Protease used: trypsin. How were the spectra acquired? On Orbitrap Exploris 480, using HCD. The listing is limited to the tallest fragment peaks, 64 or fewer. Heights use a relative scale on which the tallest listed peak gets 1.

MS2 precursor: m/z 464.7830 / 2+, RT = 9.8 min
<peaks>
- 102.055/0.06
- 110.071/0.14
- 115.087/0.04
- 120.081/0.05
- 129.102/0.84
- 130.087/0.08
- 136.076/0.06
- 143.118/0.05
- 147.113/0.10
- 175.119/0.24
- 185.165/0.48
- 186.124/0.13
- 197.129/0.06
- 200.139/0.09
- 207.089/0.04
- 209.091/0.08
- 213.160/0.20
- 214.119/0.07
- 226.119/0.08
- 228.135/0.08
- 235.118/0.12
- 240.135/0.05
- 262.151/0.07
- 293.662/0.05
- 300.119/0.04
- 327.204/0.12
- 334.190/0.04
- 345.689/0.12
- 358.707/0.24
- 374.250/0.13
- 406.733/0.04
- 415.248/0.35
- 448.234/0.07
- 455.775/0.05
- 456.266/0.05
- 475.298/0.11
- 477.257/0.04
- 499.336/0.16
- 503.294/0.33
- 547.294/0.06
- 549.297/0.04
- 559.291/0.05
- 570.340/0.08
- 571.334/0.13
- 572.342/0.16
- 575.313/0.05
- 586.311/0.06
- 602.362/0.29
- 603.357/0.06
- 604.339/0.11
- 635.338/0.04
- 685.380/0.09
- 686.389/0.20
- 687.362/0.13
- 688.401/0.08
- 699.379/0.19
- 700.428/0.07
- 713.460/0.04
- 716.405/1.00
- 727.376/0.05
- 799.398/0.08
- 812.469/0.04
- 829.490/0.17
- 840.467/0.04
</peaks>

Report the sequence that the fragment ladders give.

Precursor at m/z 464.7830 and 2+, hence neutral mass 927.551 Da.

For the y series, read from the C-terminus and start from water plus a proton (19.018):
y1 175.119: +156.101 = R
y3 374.250: +199.131 = tentatively A + K, order unknown
y4 503.294: +129.044 = E
y5 602.362: +99.068 = V
y6 716.405: +114.043 = N
y7 829.490: +113.085 = L/I
Going from the last y ion to the whole peptide (MH+): 99.07 = V

b-ion ladder, read starting at the N-terminus, from a single proton (1.007):
b2 213.160: +212.153 = tentatively L/I + V, order unknown
b3 327.204: +114.044 = N

The steps fix VLNVE[199.131 Da]R, where a mass stands for residues that they leave open. L is written for L/I.

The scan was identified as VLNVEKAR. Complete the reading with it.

KA weighs 199.132, for the gap of 199.131.
Its calculated mass is 927.550 Da, and the precursor gives 927.551.

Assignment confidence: 0.99
Matched peaks:
m/z 102.06: imm(E)
m/z 175.12: y(1)
m/z 185.17: a(2)
m/z 186.12: internal-NV-CO
m/z 200.14: internal-KA
m/z 213.16: b(2)
m/z 214.12: internal-NV
m/z 228.14: internal-LN
m/z 327.20: b(3)
m/z 358.71: y(6)²⁺
m/z 374.25: y(3)
m/z 406.73: y(7)-NH3²⁺
m/z 415.25: y(7)²⁺
m/z 455.78: prec-H2O²⁺
m/z 456.27: prec-NH3²⁺
m/z 503.29: y(4)
m/z 602.36: y(5)
m/z 699.38: y(6)-NH3
m/z 716.41: y(6)
m/z 812.47: y(7)-NH3
m/z 829.49: y(7)